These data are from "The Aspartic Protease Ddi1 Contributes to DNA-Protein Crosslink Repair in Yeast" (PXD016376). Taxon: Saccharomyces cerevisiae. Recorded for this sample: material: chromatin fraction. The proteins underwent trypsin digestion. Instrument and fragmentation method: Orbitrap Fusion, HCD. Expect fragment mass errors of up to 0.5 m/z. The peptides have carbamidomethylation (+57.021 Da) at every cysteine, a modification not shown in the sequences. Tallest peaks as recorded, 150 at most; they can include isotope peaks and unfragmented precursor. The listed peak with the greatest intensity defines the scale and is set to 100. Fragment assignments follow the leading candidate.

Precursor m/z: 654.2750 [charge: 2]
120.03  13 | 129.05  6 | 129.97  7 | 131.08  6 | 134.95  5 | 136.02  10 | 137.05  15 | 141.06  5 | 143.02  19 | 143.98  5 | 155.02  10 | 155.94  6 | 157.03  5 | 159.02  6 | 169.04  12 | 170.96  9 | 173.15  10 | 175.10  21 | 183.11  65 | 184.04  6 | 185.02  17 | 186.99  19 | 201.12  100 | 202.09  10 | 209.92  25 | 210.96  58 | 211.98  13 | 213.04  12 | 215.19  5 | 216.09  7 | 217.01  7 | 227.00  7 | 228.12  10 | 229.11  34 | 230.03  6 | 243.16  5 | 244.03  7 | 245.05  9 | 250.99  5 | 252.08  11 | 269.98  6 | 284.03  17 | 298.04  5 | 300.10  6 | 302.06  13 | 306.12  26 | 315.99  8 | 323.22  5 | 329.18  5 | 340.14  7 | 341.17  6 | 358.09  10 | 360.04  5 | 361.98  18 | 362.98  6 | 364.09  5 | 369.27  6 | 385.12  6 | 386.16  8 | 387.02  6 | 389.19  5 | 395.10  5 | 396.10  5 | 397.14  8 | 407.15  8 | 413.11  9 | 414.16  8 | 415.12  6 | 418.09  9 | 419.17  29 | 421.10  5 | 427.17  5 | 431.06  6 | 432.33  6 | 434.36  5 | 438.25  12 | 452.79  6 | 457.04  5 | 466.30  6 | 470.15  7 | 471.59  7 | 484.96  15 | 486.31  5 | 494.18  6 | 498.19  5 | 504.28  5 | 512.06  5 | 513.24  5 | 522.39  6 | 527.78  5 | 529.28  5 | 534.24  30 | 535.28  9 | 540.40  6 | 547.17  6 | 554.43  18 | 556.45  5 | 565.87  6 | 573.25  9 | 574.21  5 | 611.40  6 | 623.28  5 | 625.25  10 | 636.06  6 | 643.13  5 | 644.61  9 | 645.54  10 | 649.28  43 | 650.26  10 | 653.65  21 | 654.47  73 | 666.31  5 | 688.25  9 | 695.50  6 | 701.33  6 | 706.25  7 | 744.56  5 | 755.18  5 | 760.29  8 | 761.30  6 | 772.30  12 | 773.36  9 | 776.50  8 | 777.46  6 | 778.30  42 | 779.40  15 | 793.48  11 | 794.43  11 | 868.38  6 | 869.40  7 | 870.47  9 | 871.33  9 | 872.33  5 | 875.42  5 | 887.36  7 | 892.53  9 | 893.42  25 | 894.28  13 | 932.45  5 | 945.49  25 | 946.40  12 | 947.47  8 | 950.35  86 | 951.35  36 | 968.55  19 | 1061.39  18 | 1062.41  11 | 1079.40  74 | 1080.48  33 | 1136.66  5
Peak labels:
mz,ion
175.10,y1 +R
306.12,y2 +M
419.17,y3 +L
534.24,y4 +D
649.28,y5 +D
778.30,y6 +E
893.42,y7 +D
950.35,y8 +G
1079.40,y9 +E
229.11,b2 +EV
358.09,b3 +E
760.29,y6-H2O
875.42,y7-H2O
1061.39,y9-H2O
340.14,b3-H2O
397.14,b4-H2O
871.33,b8-H2O
201.12,a2
535.28,y4 M+1
650.26,y5 M+1
779.40,y6 M+1
872.33,b8-H2O M+1
894.28,y7 M+1
951.35,y8 M+1
1080.48,y9 M+1
Hits: {"EVEGDEDDLMR": "99%"}
Chemical formula: C51H82N14O24S
Precursor mass error: +0.6 ppm
Backbone bonds with an ion: 9 of 10
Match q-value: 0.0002
Protein match: Ribosome production factor 1 (RPF1, P38805)
Species: Saccharomyces cerevisiae
Measured neutral mass: 1306.535 Da
Order taken from the database: E1-V2